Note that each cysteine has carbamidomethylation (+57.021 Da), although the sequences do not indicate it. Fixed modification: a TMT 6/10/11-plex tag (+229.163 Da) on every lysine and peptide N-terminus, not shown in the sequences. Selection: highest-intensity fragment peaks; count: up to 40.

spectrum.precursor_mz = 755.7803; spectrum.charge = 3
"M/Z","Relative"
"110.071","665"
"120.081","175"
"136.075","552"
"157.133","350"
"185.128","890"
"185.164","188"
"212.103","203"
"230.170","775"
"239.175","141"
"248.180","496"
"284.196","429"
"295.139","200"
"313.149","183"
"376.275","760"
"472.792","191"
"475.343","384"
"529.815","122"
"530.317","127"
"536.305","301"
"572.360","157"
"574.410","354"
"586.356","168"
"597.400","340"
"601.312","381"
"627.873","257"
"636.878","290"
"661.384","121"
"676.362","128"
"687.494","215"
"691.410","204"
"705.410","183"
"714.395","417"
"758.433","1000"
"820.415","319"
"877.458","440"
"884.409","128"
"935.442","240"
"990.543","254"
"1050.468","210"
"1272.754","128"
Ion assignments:
376.275 y1 +K
475.343 y2 +V
574.410 y3 +V
687.494 y4 +I
601.312 b4
714.395 b5 +L
877.458 b6 +Y
990.543 b7 +L
295.139 int. PNT-H2O
313.149 int. PNT
136.075 Imm-Y
230.170 tag ion
Call: NAADLYLYPNTLIVVK (very strong)
Modifications: only the fixed ones
Formula: C101[13C]8H175N21[15N]2O28
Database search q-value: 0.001
Measured neutral mass: 2264.319 Da
Order not fixed by the main ion series: N1-D4, Y8-L12

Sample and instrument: Protein cleavage by trypsin.